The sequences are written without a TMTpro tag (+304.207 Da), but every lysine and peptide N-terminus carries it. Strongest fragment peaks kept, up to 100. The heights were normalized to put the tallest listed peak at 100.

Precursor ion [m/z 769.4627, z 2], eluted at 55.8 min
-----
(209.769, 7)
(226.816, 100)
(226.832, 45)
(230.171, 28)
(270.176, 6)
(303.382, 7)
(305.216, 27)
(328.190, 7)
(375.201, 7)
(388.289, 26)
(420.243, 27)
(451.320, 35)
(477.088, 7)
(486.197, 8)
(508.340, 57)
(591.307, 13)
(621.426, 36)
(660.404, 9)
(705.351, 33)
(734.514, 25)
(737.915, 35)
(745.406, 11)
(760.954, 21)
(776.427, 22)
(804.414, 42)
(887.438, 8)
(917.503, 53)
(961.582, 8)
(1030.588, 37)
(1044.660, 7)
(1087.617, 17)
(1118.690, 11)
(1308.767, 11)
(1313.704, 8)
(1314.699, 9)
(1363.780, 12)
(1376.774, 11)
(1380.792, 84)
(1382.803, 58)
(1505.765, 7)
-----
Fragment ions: {"451.320": "y_1 +K", "508.340": "y_2 +G", "621.426": "y_3 +I", "734.514": "y_4 +I", "1118.690": "y_8", "420.243": "b_1 +D", "591.307": "b_3 +GN", "705.351": "b_4 +N", "804.414": "b_5 +V", "917.503": "b_6 +I", "1030.588": "b_7 +I", "1087.617": "b_8 +G", "776.427": "a_5", "760.954": "parent-NH3²⁺", "305.216": "cleaved tag"}
Leading candidate: DGNNVIIGK, secure
Modified residues: only the fixed ones | Calculated mass: 1536.9121 Da | Precursor error: -0.8 ppm | Bond coverage: 7 of 8 | Protein: Uncharacterized protein (Bd1586, Q6MMP0) | Position in protein: 193-201 | Protein's organism: Bdellovibrio bacteriovorus | Observed mass: 1536.911 Da

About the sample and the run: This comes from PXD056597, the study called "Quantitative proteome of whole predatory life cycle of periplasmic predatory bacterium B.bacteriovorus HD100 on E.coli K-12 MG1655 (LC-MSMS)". Species of origin: Bdellovibrio bacteriovorus HD100. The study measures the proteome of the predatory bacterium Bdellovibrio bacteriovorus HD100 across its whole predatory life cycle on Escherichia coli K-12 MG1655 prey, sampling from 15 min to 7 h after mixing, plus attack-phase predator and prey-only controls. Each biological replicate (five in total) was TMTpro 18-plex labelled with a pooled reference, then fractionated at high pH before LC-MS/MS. Recorded for this sample: strain: HD100 and K-12 MG1655; material: cell pellet; genotype: wild type; medium: Ca/HEPES buffer. Digested with trypsin. MS/MS acquired on Orbitrap Fusion Lumos.